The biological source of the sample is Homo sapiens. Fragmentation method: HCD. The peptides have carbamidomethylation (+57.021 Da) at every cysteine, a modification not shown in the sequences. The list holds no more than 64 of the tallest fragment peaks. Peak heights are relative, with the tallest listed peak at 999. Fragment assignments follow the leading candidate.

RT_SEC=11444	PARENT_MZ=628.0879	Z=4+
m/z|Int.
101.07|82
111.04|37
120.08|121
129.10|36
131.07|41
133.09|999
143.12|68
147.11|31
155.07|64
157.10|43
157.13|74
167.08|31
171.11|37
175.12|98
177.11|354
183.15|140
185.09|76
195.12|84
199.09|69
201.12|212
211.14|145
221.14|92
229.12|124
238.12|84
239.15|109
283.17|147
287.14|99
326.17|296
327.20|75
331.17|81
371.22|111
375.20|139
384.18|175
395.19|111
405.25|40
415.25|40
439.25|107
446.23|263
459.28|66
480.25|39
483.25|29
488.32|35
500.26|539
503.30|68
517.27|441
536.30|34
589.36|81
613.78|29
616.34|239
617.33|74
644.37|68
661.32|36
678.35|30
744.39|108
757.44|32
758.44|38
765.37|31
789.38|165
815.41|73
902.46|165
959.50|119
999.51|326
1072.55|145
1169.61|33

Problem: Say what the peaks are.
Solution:
175.12,y1 +R
375.20,y3 +AE
446.23,y4 +A
517.27,y5 +A
616.34,y6 +V
744.39,y7 +Q
815.41,y8 +A
902.46,y9 +S
999.51,y10 +P
500.26,y10(2+)
1169.61,y12 +GL
229.12,b2 +DL
326.17,b3 +P
439.25,b4 +L
536.30,b5 +P
201.12,a2
384.18,internal PSAQ
405.25,internal PLPP
483.25,internal PSAQV
101.07,Imm-Q

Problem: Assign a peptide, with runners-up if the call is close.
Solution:
1) DLPLPPPPSANQIGLPSAQVAAAER: 99%